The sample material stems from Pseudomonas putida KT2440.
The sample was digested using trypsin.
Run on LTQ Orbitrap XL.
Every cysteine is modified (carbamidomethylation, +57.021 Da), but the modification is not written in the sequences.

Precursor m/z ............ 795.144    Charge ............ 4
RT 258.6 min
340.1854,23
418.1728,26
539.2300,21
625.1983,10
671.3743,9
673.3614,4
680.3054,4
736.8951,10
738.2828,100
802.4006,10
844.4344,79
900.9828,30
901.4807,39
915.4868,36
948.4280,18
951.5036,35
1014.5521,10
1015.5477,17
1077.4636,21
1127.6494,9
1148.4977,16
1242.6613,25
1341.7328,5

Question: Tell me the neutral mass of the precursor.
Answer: 3176.547 Da, from (m/z − 1.00728) × 4.

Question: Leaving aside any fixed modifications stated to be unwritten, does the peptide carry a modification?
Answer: Nope.

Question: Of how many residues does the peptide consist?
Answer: 28 amino acid residues.

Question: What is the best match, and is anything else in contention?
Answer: CPDHDIPLEAQTISQMVDLVLERPEGSK, probability 0.99

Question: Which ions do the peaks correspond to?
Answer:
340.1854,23 internal PLE
418.1728,26 b7++
539.2300,21 b9++
625.1983,10 b5
671.3743,9 y12++
673.3614,4 y6
680.3054,4 b12-H2O++
736.8951,10 y13++
738.2828,100 b6
802.4006,10 y7
844.4344,79 y15++
900.9828,30 y16++
901.4807,39 y16++ isotope
915.4868,36 y8
948.4280,18 b8
951.5036,35 y17++
1014.5521,10 y9
1015.5477,17 y18++
1077.4636,21 b9
1127.6494,9 y10
1148.4977,16 b10
1242.6613,25 y11
1341.7328,5 y12

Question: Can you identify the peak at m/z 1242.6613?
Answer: The m/z 1242.6613 peak is y11, meaning the last 11 residues (DLVLERPEGSK), charge 1+.

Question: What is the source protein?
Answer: UvrABC system protein A (uvrA, Q88QK7), residues 120 to 147.

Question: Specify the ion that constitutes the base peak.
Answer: m/z 738.2828 is assigned as b6, that is, the first 6 residues (CPDHDI), charge 1+.